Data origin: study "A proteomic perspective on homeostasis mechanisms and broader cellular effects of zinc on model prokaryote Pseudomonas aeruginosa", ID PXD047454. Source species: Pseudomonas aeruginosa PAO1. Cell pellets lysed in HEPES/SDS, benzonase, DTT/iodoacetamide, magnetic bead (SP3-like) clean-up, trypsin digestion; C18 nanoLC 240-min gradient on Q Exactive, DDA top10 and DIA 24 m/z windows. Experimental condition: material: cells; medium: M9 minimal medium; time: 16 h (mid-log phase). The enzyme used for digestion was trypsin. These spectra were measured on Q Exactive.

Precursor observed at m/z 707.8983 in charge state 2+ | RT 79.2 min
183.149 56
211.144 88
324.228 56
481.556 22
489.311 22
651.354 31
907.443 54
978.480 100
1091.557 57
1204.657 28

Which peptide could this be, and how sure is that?
1. IPLIASDTDSVKR - very high, 99%

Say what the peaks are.
978.480 [y9] | 211.144 [b2] | 1091.557 [y10] | 183.149 [a2] | 324.228 [b3] | 907.443 [y8] | 651.354 [y12²⁺] | 1204.657 [y11] | 489.311 [y4]

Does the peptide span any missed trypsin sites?
1 missed: after K12.

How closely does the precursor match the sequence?
The calculated m/z equals 707.8986; accordingly, the error equals -0.5 ppm.

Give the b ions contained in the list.
b2 and b3.